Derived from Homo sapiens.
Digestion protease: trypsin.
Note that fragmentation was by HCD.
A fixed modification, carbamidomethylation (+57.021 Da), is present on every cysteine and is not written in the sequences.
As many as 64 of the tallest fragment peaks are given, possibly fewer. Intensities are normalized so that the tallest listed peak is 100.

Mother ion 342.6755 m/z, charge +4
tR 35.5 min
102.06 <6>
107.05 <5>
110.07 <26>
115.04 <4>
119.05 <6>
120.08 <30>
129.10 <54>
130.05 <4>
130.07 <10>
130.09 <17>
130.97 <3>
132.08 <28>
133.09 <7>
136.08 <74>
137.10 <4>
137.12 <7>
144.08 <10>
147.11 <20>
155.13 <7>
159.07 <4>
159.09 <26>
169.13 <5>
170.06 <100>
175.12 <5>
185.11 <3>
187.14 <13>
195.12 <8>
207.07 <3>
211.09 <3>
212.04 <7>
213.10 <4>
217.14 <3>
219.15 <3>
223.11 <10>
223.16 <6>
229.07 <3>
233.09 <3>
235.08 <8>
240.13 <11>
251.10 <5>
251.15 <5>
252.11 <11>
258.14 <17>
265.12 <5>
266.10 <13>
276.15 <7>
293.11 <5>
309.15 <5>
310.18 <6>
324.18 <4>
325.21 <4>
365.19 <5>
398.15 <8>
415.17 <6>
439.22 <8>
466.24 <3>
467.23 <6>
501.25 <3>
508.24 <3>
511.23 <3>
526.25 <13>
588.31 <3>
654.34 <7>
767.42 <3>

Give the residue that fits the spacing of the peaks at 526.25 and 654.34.
Subtraction gives 128.09, which matches the residue mass of lysine (K) (128.09).

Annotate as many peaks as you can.
imm(E) = 102.06 | imm(H) = 110.07 | y1-18 = 129.10 | y1-17 = 130.09 | imm(Y) = 136.08 | y1 = 147.11 | imm(W) = 159.09 | y2-18 = 258.14 | y2 = 276.15 | int NHI = 365.19 | int YNH = 415.17 | y3 = 439.22 | y8-17^2 = 501.25 | y4-18 = 508.24 | y4 = 526.25 | y5 = 654.34

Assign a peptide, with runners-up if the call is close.
WYNHIKSYEK (0.99)